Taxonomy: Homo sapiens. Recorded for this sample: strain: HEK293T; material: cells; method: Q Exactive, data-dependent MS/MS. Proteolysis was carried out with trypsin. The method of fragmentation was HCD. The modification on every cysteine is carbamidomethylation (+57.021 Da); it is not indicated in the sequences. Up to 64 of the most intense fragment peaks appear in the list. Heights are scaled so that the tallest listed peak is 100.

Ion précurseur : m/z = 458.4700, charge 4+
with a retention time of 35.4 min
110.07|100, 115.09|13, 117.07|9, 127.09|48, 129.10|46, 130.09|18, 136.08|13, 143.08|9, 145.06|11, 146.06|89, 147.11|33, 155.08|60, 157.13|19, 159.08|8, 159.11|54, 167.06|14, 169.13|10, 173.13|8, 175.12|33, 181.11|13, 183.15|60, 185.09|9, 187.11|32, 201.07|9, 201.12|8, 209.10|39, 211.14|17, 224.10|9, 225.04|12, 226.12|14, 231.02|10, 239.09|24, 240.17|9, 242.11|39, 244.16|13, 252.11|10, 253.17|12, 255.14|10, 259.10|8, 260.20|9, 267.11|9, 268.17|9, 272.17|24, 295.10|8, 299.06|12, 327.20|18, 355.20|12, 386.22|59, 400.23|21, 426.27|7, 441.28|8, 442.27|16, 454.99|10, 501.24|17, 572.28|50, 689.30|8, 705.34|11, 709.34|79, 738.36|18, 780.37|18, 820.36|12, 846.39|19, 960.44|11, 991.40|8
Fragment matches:
- 175.12: y1+ +R
- 272.17: y2+ +P
- 386.22: y3+ +N
- 501.24: y4+ +D
- 572.28: y5+ +A
- 709.34: y6+ +H
- 960.44: y8+ +NH
- 689.30: y13++
- 187.11: b2+ +VS
- 255.14: y2-NH3+
- 226.12: b3-H2O+
- 820.36: b17-NH3++
- 159.11: a2+
- 224.10: internal SGP-H2O
- 242.11: internal SGP
- 268.17: internal GPL
- 355.20: internal SGPL
- 110.07: imm H
Candidate: VSGPLSGN(deam)SANHHADNPR
How sure: likely
Other candidates: VSGPLSGNSAN(deam)HHADNPR (long shot)
Too few site-determining ions to place the modification firmly.